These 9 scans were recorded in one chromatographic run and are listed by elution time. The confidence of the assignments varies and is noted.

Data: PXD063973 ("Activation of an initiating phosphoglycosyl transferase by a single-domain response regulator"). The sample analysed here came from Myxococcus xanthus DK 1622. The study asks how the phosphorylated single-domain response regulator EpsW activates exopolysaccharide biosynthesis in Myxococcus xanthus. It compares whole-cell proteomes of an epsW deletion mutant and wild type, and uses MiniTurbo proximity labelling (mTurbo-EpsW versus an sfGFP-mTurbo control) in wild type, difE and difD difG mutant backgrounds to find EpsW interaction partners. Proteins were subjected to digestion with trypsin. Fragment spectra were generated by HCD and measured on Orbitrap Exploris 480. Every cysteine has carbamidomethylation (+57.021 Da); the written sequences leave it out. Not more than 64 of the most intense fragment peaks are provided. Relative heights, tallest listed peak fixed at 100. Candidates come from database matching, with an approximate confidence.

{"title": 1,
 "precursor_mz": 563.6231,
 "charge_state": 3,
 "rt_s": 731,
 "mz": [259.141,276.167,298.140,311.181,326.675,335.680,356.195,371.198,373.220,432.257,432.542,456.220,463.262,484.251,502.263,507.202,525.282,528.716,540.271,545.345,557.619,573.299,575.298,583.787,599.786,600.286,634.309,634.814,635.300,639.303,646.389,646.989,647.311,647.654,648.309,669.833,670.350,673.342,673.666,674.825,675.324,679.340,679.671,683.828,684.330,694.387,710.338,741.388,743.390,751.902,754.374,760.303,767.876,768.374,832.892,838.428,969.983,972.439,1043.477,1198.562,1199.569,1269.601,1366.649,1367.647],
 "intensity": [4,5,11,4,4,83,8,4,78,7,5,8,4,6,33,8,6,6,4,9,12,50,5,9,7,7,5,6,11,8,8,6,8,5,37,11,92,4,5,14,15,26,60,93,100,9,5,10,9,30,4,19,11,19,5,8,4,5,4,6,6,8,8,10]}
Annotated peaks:
m/z 751.902: y13^2
m/z 557.619: precursor-H2O^3
m/z 694.387: y12^2
m/z 743.390: y13-NH3^2
m/z 545.345: y4
m/z 646.389: y5
m/z 432.257: y3
m/z 525.282: y14^3
m/z 972.439: b9
m/z 1043.477: b10
m/z 463.262: y12^3
Suggested sequence: DADTLRGENATLKER
Reliability: 0.90
Another precursor seems to contribute: LVPPEKEEKPSGSEAPAEPTR, 4+, precursor 562.79. Ions: y2 276.167, y3 373.220, y4 502.263, y5 573.299, y6 670.350, y7 741.388

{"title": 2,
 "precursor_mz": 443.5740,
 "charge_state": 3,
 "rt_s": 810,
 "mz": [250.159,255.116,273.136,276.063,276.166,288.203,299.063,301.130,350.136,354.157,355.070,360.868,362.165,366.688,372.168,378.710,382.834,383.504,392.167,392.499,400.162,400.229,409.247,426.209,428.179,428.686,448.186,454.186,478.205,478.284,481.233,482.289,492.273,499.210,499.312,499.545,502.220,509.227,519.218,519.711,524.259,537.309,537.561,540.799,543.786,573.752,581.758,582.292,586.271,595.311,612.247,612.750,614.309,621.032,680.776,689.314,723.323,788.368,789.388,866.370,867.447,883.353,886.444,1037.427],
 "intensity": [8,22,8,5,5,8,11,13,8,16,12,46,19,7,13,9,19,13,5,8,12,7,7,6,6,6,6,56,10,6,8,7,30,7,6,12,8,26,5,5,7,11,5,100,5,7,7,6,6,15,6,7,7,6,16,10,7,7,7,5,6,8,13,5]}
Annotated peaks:
m/z 540.799: y11^2
m/z 360.868: y11^3
m/z 492.273: y10^2
m/z 378.710: y7^2
m/z 250.159: y4^2
m/z 482.289: y4-NH3
m/z 499.312: y4
m/z 867.447: y9-NH3
Suggested sequence: FTPVGAGAEPARR
Reliability: 0.90

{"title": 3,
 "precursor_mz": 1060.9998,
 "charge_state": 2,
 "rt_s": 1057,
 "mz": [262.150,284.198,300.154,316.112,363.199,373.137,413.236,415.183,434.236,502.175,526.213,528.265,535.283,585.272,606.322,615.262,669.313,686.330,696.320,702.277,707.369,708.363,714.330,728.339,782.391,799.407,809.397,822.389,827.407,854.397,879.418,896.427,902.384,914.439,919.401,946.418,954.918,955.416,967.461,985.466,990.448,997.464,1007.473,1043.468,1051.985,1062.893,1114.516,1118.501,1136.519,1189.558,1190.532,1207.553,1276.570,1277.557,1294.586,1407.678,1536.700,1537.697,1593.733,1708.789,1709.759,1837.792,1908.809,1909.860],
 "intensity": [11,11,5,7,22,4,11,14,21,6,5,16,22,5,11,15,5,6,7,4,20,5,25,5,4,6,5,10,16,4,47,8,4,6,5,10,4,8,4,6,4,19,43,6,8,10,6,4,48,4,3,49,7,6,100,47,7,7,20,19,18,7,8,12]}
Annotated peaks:
m/z 1294.586: y13
m/z 1207.553: y12
m/z 1136.519: y11
m/z 1407.678: y14
m/z 879.418: y9
m/z 1007.473: y10
m/z 714.330: b7
m/z 535.283: y5
m/z 363.199: y3
m/z 434.236: y4
m/z 1593.733: y16
m/z 707.369: y7
m/z 1708.789: y17
m/z 827.407: b8
m/z 528.265: b5
m/z 415.183: internal VAED
m/z 606.322: y6
m/z 413.236: b4
m/z 284.198: b3
m/z 262.150: y2
m/z 822.389: y8
m/z 946.418: y19-NH3^2
m/z 1908.809: y19
m/z 955.416: y19^2+i
m/z 1051.985: precursor-H2O^2
m/z 896.427: b9-H2O
m/z 1837.792: y18
m/z 1537.697: y15+i
m/z 1276.570: y13-H2O
m/z 696.320: b7-H2O
m/z 316.112: internal AED
m/z 1536.700: y15
m/z 985.466: b10
m/z 686.330: a7
m/z 1277.557: y13-NH3
m/z 1114.516: b11
m/z 914.439: b9
m/z 300.154: internal VAE
m/z 809.397: b8-H2O
m/z 919.401: y18^2
m/z 1118.501: y11-H2O
m/z 954.918: y19^2
m/z 967.461: b10-H2O
m/z 990.448: y10-NH3
m/z 1189.558: y12-H2O
m/z 373.137: internal AEDG
m/z 1190.532: y12-NH3
Suggested sequence: LVAEDGELSAEQGDTATATSR
Reliability: 0.99

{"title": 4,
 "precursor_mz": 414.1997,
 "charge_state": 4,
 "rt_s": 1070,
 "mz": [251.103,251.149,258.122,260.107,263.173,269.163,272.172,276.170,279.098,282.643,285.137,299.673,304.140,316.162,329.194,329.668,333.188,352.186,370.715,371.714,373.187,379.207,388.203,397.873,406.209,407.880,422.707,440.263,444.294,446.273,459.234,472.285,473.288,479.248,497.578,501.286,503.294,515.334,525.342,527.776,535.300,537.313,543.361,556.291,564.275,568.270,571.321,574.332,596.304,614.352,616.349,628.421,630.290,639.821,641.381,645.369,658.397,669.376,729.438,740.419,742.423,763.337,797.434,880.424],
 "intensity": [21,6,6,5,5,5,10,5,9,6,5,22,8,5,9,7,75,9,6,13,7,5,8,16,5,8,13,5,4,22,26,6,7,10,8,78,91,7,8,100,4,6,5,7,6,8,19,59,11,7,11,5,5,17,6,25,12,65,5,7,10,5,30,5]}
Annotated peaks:
m/z 527.776: y8^2
m/z 459.234: y11^3
m/z 251.103: a2
m/z 639.821: y10^2
m/z 397.873: y9^3
m/z 422.707: y6^2
m/z 596.304: y9^2
m/z 479.248: y7^2
m/z 352.186: y8^3
m/z 279.098: b2
m/z 497.578: y12^3
m/z 329.668: y5^2
Suggested sequence: YDPSHPIWPDRDR
Reliability: 0.99
Another precursor seems to contribute: KCVIPAAGLGTR, 3+, precursor 414.90. Ions: y3 333.188, b3 388.203, y4 446.273, b4 501.286, y5 503.294, y6 574.332, y7 645.369, b6 669.376, b7 740.419, y8 742.423, b8 797.434

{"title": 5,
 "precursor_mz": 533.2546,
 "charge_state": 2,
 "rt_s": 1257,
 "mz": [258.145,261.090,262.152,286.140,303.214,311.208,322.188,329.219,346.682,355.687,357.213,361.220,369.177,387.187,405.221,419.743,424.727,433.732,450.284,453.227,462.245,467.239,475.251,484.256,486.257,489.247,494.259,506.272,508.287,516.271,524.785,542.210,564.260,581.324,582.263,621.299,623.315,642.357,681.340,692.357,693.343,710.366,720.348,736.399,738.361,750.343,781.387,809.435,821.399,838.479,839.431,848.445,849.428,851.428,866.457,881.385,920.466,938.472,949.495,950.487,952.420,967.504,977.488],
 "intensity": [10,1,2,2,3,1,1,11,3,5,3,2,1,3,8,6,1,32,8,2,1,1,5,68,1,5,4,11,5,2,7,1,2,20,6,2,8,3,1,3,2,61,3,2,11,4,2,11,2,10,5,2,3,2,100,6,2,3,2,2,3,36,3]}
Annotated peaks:
m/z 506.272: y4
m/z 881.385: y7
m/z 489.247: y4-NH3
m/z 750.343: y6
m/z 952.420: y8
m/z 621.299: y5
m/z 322.188: y2
Suggested sequence: LAMEDPSFR
Reliability: 0.90
Another precursor seems to contribute: ESDLDFVSR, 2+, precursor 534.25. Ions: y2 262.152, y3 361.220, y4 508.287, y5 623.315, y6 736.399, y7 851.428

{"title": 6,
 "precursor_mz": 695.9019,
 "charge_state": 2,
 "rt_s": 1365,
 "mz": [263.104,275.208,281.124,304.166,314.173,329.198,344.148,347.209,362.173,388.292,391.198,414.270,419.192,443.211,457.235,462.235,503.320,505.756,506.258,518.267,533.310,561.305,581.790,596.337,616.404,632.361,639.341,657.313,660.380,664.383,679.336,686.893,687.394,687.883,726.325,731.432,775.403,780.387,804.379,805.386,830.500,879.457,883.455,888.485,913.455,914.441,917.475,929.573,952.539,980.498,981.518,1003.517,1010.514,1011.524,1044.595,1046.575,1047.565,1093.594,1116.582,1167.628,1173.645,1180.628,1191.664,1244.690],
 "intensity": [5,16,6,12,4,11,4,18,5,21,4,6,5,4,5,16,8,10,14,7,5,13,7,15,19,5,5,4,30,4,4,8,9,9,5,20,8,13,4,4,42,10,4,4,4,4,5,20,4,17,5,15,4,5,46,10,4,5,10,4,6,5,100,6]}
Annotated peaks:
m/z 1191.664: y10
m/z 1044.595: y9
m/z 830.500: y7
m/z 388.292: y3
m/z 929.573: y8
m/z 731.432: y6
m/z 616.404: y5
m/z 347.209: b3
m/z 275.208: y2
m/z 462.235: b4
m/z 596.337: y10^2
m/z 1003.517: b9
m/z 561.305: b5
m/z 329.198: b3-H2O
m/z 687.394: precursor-NH3^2
m/z 775.403: b7
m/z 503.320: y4
m/z 686.893: precursor-H2O^2
m/z 1244.690: b11
m/z 1173.645: y10-H2O
m/z 362.173: internal FDV
m/z 263.104: internal FD
m/z 533.310: a5
m/z 391.198: internal KFD
m/z 888.485: b8
m/z 344.148: internal DLD
m/z 314.173: internal DVV
Suggested sequence: AKFDVVDLDLKK
Reliability: 0.99

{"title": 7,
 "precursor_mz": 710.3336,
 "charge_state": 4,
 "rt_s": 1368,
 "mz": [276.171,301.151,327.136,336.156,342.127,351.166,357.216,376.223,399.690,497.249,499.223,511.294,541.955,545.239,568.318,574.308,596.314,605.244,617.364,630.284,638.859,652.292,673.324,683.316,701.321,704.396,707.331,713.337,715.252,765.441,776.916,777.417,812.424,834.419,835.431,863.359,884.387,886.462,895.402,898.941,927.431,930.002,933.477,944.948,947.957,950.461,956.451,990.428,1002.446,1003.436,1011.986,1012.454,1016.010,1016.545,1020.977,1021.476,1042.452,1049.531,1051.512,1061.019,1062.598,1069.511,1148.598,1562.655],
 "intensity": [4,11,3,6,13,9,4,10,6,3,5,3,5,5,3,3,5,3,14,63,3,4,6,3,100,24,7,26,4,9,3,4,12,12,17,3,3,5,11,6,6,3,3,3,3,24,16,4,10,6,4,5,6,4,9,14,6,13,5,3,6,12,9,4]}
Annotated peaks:
m/z 701.321: b7
m/z 630.284: b6
m/z 713.337: y19^3
m/z 704.396: y7
m/z 950.461: y9
m/z 835.431: y8
m/z 956.451: y17^2
m/z 617.364: y6
m/z 1021.476: y18^2+i
m/z 342.127: internal PED
m/z 1049.531: y10
m/z 834.419: y15^2
m/z 1069.511: y19^2
m/z 895.402: b16^2
m/z 1002.446: b18^2
m/z 1020.977: y18^2
m/z 351.166: b7^2
m/z 1148.598: y11
m/z 927.431: b9
m/z 673.324: a7
m/z 399.690: b8^2
m/z 898.941: y16^2
m/z 1042.452: b10
m/z 1012.454: y18-NH3^2
m/z 1011.986: y18-H2O^2
m/z 276.171: internal FK
m/z 777.417: y14^2+i
m/z 683.316: b7-H2O
m/z 497.249: b5-H2O
m/z 776.916: y14^2
m/z 638.859: y12^2
Suggested sequence: RPSSSDAPEDEDEFKVVDMSGNTVVK
Reliability: 0.99

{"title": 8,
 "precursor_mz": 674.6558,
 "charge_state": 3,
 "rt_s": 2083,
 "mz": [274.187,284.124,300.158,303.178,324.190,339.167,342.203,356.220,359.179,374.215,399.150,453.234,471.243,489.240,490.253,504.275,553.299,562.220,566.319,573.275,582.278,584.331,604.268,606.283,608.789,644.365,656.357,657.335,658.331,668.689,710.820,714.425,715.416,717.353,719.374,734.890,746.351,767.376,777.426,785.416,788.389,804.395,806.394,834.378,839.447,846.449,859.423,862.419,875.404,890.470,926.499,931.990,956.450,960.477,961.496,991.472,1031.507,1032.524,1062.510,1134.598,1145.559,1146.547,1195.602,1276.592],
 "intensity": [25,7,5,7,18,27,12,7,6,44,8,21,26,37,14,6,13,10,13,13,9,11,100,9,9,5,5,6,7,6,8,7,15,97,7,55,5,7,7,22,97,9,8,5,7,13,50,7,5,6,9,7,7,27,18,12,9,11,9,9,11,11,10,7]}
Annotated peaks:
m/z 604.268: y6
m/z 788.389: y8
m/z 717.353: y7
m/z 859.423: y9
m/z 374.215: y4
m/z 489.240: y5
m/z 960.477: y10
m/z 471.243: b4
m/z 453.234: b4-H2O
m/z 324.190: b3-H2O
m/z 566.319: b5-H2O
m/z 342.203: b3
m/z 991.472: b8
m/z 584.331: b5
m/z 1062.510: b9
m/z 1031.507: y11
m/z 710.820: y14-H2O^2
m/z 303.178: y3
m/z 356.220: internal LEI
m/z 767.376: y15-H2O^2
m/z 862.419: b7
m/z 359.179: y7^2
m/z 300.158: internal ALD
Suggested sequence: EVLEIYDEATAALDDAGAR
Reliability: 0.45
Could also be: EVLELYDEATAALDDAGAR (0.45)
I/L variants: identical fragment masses.

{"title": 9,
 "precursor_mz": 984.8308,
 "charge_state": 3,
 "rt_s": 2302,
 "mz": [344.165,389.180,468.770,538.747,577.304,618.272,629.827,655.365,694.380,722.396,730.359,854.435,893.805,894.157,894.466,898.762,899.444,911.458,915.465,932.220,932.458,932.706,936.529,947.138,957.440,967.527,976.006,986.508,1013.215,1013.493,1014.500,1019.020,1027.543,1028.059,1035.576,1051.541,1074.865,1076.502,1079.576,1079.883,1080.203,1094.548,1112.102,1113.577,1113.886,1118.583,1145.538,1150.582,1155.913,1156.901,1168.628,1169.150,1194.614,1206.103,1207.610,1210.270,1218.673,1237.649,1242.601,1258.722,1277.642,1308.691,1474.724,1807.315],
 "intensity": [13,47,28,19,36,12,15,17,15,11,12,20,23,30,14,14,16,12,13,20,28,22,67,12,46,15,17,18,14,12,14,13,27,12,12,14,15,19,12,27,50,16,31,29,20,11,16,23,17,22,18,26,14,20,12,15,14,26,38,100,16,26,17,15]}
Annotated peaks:
m/z 936.529: y8
m/z 468.770: y8^2
m/z 1308.691: y12
m/z 1237.649: y11
m/z 893.805: y25^3
m/z 1168.628: y22^2
m/z 655.365: y5
m/z 1035.576: y9
Suggested sequence: DASPM[+15.9949]VLGLGQGQNFLASDVPALLEHTR
Reliability: 0.60